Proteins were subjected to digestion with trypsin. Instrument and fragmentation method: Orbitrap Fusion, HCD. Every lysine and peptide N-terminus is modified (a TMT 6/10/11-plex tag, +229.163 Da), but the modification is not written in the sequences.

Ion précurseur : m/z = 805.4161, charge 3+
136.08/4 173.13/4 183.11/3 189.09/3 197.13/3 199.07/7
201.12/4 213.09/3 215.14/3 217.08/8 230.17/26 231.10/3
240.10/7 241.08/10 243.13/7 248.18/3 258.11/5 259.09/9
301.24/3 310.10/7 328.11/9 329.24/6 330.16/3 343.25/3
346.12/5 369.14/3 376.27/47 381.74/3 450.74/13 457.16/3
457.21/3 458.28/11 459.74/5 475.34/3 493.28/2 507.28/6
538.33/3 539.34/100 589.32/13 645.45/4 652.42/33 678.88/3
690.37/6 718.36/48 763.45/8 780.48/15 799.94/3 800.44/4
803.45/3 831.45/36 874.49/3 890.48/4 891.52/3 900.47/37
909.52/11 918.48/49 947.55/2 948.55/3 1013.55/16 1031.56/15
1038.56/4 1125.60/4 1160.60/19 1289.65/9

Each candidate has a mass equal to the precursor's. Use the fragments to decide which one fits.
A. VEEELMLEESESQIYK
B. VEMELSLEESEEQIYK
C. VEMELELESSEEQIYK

B, sequence VEMELSLEESEEQIYK. b and y ions that find a matching peak: 6 for A, 16 for B and 13 for C.

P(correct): 99%
Ion assignments:
- y2, 539.34
- b6, 918.48
- b4, 718.36
- y1, 376.27
- b6-H2O, 900.47
- b5, 831.45
- y3, 652.42
- cleaved tag, 230.17
- b8, 1160.60
- b7-H2O, 1013.55
- y4, 780.48
- b7, 1031.56
- b3, 589.32
- y5, 909.52
- b2, 458.28
- int(EE-H2O), 241.08
- int(EE), 259.09
- int(EES-H2O), 328.11
- b9, 1289.65
- y4-NH3, 763.45
- int(ES), 217.08
- int(EL), 243.13
- int(EQ-H2O), 240.10
- int(ES-H2O), 199.07
- b1, 329.24
- a4, 690.37
- int(EQ), 258.11
- int(EES), 346.12
- y7, 1125.60
- int(LS-CO), 173.13
- a6, 890.48
- int(LS), 201.12
- immonium Y, 136.08
- y6, 1038.56
- a5, 803.45
- a1, 301.24
- int(ES-CO), 189.09
- int(EL-CO), 215.14
- y5-H2O, 891.52
- int(ELS), 330.16
- int(LS-H2O), 183.11
- int(EE-CO), 231.10